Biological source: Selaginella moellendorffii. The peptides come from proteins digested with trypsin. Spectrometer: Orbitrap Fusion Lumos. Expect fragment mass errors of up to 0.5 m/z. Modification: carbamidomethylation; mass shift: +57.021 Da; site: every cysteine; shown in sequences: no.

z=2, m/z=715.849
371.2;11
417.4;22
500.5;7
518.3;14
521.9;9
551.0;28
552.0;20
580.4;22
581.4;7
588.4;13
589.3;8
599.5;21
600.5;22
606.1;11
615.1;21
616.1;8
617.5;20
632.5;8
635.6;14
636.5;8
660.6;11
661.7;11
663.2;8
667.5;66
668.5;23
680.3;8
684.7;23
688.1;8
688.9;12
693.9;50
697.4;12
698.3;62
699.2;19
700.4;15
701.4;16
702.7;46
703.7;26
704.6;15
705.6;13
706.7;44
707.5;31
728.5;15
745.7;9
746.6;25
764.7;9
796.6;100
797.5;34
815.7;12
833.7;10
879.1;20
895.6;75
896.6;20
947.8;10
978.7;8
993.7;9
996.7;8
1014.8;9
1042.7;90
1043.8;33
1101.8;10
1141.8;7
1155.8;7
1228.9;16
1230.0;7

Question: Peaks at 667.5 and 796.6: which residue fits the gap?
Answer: Gap of 129.1 observed, consistent with residue mass 129.0 for glutamate (E).

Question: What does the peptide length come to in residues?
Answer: Residues: 12.

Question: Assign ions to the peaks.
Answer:
ion	m/z
y3 +NQR	417.4
y4 +Y	580.4
y5 +S	667.5
y6 +E	796.6
y7 +V	895.6
y8 +F	1042.7
y8^2+	521.9
y9 +V	1141.8
y10^2+ +S	615.1
b6	635.6
b7 +E	764.7
b9 +SY	1014.8
b5-H2O	518.3
b6-H2O	617.5
b9-H2O	996.7
parent-H2O^2+	706.7
y4 isotope	581.4
b6 isotope	636.5
y5 isotope	668.5
y6 isotope	797.5
y7 isotope	896.6
y8 isotope	1043.8

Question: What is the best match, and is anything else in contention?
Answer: TTSVFVESYNQR, probability 0.99